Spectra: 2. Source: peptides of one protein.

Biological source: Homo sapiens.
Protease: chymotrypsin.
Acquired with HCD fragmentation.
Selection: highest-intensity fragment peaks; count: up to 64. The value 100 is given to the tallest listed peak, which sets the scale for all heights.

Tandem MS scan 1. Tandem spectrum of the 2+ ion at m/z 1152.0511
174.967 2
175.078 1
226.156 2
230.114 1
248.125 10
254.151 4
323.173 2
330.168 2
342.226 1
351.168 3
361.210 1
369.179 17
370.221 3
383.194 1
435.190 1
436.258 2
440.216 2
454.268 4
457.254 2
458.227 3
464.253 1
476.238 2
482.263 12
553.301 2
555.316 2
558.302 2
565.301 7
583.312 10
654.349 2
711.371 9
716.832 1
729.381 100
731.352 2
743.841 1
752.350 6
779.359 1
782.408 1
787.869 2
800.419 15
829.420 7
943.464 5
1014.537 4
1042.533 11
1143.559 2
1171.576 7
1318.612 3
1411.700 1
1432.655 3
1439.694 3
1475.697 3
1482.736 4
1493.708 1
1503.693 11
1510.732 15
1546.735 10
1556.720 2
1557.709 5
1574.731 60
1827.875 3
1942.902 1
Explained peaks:
m/z 230.114: y(2)-H2O
m/z 248.125: y(2)
m/z 254.151: PGV internal
m/z 330.168: DLT internal
m/z 342.226: a(3)
m/z 361.210: y(3)
m/z 369.179: PGVD internal
m/z 370.221: b(3)
m/z 457.254: b(4)
m/z 458.227: y(4)-H2O
m/z 476.238: y(4)
m/z 482.263: PGVDL internal
m/z 558.302: b(5)
m/z 583.312: PGVDLT internal
m/z 711.371: y(7)-H2O
m/z 716.832: b(13)²⁺
m/z 729.381: y(7)
m/z 743.841: b(14)-NH3²⁺
m/z 752.350: b(14)²⁺
m/z 779.359: b(15)-NH3²⁺
m/z 782.408: y(8)-H2O
m/z 787.869: b(15)²⁺
m/z 800.419: y(8)
m/z 829.420: b(8)
m/z 943.464: b(9)
m/z 1014.537: a(10)
m/z 1042.533: b(10)
m/z 1171.576: b(11)
m/z 1318.612: b(12)
m/z 1432.655: b(13)
m/z 1439.694: b(14)-CH4SO
m/z 1475.697: a(14)
m/z 1503.693: b(14)
m/z 1510.732: b(15)-CH4SO
m/z 1546.735: a(15)
m/z 1556.720: b(15)-H2O
m/z 1557.709: b(15)-NH3
m/z 1574.731: b(15)
m/z 1827.875: b(18)
m/z 1942.902: b(19)
Best match: RNVSTGDVNVEM[Oxidation]NAAPGVDLTQ, very strong, 99%

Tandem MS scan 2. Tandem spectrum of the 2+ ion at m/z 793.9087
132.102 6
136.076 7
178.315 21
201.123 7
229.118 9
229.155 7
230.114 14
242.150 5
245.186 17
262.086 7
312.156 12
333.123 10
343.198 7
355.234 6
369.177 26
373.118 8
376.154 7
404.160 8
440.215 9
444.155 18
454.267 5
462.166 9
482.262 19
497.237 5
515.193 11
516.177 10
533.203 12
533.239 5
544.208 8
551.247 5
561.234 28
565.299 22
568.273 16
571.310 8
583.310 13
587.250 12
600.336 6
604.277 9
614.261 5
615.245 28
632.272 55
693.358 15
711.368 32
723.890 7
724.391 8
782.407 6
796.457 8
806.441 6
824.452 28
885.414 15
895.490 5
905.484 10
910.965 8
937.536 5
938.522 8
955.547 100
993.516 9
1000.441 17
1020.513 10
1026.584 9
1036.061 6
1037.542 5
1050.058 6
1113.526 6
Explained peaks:
m/z 132.102: y(1)
m/z 201.123: a(2)
m/z 229.118: b(2)
m/z 245.186: y(2)
m/z 312.156: b(3)-CH4SO
m/z 333.123: M[Oxidation]NA internal
m/z 343.198: LTQ internal
m/z 355.234: y(3)-H2O
m/z 369.177: PGVD internal
m/z 376.154: b(3)
m/z 404.160: M[Oxidation]NAA internal
m/z 462.166: EM[Oxidation]NA internal
m/z 482.262: PGVDL internal
m/z 497.237: b(5)-CH4SO
m/z 533.239: a(5)
m/z 544.208: b(5)-NH3
m/z 561.234: b(5)
m/z 568.273: b(6)-CH4SO
m/z 583.310: PGVDLT internal
m/z 604.277: a(6)
m/z 614.261: b(6)-H2O
m/z 615.245: b(6)-NH3
m/z 632.272: b(6)
m/z 885.414: b(9)
m/z 937.536: y(9)-H2O
m/z 938.522: y(9)-NH3
m/z 955.547: y(9)
m/z 1000.441: b(10)
m/z 1026.584: y(10)
m/z 1113.526: b(11)
Best match: VEM[Oxidation]NAAPGVDLTQLL, very strong, 99%

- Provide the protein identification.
  Keratin, type I cytoskeletal 10 (KRT10, P13645).

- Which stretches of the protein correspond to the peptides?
  RNVSTGDVNVEMNAAPGVDLTQ (295-316), VEMNAAPGVDLTQLL (304-318).

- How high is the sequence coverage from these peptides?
  Of the 584 residues in the protein, the peptides cover 24, or 4%.